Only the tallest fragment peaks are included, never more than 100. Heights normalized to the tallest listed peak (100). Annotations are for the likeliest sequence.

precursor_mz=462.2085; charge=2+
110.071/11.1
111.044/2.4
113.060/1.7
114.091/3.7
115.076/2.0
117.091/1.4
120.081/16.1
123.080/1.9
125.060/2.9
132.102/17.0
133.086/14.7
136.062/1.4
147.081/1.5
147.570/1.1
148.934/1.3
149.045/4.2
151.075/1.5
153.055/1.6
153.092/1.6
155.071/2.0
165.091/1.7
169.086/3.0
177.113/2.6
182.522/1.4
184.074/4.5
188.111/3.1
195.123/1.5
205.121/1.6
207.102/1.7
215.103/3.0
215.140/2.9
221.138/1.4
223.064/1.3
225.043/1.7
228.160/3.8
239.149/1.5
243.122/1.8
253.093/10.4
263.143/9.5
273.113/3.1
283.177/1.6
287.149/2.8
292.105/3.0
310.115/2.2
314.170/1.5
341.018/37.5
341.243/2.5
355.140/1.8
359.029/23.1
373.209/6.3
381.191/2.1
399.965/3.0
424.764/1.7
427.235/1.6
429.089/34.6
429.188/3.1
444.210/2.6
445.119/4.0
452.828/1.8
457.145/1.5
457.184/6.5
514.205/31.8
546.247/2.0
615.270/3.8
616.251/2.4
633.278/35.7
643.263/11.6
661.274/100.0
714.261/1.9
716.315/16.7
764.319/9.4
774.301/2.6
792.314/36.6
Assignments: 110.071 -> immonium H, 114.091 -> y1-H2O, 120.081 -> immonium F, 132.102 -> y1, 253.093 -> b2, 263.143 -> y2, 292.105 -> b3-H2O, 310.115 -> b3, 429.188 -> a4, 457.184 -> b4, 514.205 -> b5, 633.278 -> a6, 643.263 -> b6-H2O, 661.274 -> b6, 764.319 -> a7, 774.301 -> b7-H2O, 792.314 -> b7
Possible identities:
#1 HDGFGFML	0.99
Mods: none; Molecular formula: C43H58N10O11S; Theoretical neutral mass: 922.4007 Da; Mass error: +1.9 ppm; Explained intensity: 56%; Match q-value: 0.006; Order not fixed by the main ion series: H1-D2

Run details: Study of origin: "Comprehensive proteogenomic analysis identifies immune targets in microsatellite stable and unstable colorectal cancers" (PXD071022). The biological material was derived from Homo sapiens. Sample details: material: primary tumor tissue (colon); clinical group: colorectal adenocarcinoma; extract: HLA class I peptides (W6/32 immunoprecipitation). Digestion protocol: none (no protease). The mass spectrometer was Orbitrap Ascend.